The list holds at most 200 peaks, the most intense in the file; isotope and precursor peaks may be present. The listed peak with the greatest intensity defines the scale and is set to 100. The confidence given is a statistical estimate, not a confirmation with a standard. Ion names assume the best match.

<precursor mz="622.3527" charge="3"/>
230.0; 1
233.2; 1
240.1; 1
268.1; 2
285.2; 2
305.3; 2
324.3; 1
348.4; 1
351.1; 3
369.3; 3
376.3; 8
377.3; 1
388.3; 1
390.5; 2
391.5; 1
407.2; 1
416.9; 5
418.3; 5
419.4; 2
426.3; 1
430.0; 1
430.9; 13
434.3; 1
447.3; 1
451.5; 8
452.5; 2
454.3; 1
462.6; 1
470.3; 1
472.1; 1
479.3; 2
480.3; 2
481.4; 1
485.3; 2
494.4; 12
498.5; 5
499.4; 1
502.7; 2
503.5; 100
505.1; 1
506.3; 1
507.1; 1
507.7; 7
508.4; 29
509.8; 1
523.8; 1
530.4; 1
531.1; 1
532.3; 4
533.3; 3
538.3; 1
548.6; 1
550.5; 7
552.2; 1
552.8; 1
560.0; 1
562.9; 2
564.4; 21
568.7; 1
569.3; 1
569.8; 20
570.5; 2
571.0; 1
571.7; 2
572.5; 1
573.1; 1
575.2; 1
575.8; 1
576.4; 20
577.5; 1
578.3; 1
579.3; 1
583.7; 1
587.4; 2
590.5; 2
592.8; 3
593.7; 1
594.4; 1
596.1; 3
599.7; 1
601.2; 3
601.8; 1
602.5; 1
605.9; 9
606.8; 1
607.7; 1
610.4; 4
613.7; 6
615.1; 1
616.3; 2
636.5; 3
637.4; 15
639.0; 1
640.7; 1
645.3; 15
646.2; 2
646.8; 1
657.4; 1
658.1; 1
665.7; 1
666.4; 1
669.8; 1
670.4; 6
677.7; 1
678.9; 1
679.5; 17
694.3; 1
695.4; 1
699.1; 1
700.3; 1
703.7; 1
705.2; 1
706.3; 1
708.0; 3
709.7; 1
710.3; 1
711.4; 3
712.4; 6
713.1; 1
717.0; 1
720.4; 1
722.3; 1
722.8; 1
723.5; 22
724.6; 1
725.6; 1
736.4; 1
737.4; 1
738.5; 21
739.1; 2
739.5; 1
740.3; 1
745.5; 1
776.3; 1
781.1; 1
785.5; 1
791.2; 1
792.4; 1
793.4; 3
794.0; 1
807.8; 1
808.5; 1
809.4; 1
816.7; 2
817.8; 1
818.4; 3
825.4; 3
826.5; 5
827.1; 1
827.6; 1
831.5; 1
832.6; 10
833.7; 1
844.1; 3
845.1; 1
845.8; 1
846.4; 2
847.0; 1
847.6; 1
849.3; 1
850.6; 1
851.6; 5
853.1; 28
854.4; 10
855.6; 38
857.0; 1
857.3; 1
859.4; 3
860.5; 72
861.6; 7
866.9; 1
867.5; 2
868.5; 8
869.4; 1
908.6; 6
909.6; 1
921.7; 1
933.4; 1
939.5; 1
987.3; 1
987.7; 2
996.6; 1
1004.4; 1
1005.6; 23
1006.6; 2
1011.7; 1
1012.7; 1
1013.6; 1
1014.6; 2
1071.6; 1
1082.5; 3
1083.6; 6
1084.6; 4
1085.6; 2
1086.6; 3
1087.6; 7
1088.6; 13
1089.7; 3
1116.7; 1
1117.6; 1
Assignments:
| m/z | ion |
|---|---|
| 376.3 | b1 |
| 377.3 | b1 13C |
| 430.9 | b5^2 or y9^3 |
| 451.5 | y1 |
| 452.5 | y1 13C |
| 494.4 | y7-18^2 |
| 503.5 | y7^2 |
| 508.4 | y2 |
| 564.4 | b8^2 |
| 576.4 | b3 |
| 577.5 | b3 13C |
| 605.9 | b9-18^2 |
| 637.4 | y3 |
| 645.3 | y9^2 |
| 679.5 | b10^2 |
| 708.0 | b11^2 |
| 723.5 | b4 |
| 724.6 | b4 13C |
| 738.5 | y4 |
| 832.6 | a5 |
| 851.6 | y5 |
| 860.5 | b5 |
| 861.6 | b5 13C |
| 908.6 | y6 |
| 909.6 | y6 13C |
| 1005.6 | y7 |
| 1006.6 | y7 13C |
Shortlist:
  (+304.21)-AAEFHPGLTEGK(+304.21) - confident
Mods: a TMTpro tag on the N-terminus and a TMTpro tag on K12; Chemical formula: C72[13C]14H135N17[15N]4O24; Calculated mass: 1864.0340 Da; Precursor mass error: +1.2 ppm; Intensity explained: 55%; Cleavages seen: 10 of 11; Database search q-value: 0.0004; Measured neutral mass: 1864.036 Da

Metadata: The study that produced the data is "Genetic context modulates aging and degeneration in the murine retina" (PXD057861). In terms of species, the sample is from Mus musculus. Sample details: material: retina; mixed conditions: nine mouse strains at 4, 12 and 18 months, both sexes, plus pooled carrier channel. Digestion enzyme: trypsin. Peptides were fragmented with CID and the spectra were recorded on Orbitrap Eclipse. Fragments were measured at unit resolution, so match them within 0.5 m/z.